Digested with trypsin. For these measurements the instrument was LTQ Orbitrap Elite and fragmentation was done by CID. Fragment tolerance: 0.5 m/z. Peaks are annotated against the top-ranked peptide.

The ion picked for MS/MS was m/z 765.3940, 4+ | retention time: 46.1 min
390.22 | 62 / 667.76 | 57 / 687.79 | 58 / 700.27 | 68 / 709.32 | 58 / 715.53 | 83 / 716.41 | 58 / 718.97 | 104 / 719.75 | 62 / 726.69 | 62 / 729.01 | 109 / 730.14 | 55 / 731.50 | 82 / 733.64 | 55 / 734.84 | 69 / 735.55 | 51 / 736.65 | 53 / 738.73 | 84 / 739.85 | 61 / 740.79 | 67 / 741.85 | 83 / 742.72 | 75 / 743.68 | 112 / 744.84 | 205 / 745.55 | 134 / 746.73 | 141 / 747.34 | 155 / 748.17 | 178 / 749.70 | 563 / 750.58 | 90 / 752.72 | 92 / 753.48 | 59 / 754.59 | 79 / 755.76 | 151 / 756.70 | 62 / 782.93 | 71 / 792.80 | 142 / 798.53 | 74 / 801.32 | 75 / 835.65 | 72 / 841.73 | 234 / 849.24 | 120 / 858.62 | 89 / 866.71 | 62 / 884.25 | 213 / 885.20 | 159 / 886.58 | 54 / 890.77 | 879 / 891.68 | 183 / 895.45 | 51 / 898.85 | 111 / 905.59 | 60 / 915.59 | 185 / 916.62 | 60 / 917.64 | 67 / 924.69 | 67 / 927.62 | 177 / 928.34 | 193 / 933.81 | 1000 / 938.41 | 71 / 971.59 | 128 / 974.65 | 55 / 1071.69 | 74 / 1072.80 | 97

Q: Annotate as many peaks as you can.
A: [(801.32, "y8"), (858.62, "y9"), (915.59, "y10"), (1071.69, "y12"), (849.24, "y18++"), (905.59, "y19++"), (841.73, "y25+++"), (890.77, "y26+++"), (933.81, "y27+++"), (390.22, "b3"), (1072.80, "b19++"), (715.53, "b19+++"), (916.62, "y10 isotope")]

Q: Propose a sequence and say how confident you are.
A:
- M(ox)LEFEQGFNHLATLKVIGVGGGGNNAVNR	98%

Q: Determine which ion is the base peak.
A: It is y27+++ at m/z 933.81: the last 27 residues (EFEQGFNHLATLKVIGVGGGGNNAVNR), charge 3+.

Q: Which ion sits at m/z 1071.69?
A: The identity of the m/z 1071.69 peak is y12: the last 12 residues (GVGGGGNNAVNR), charge 1+.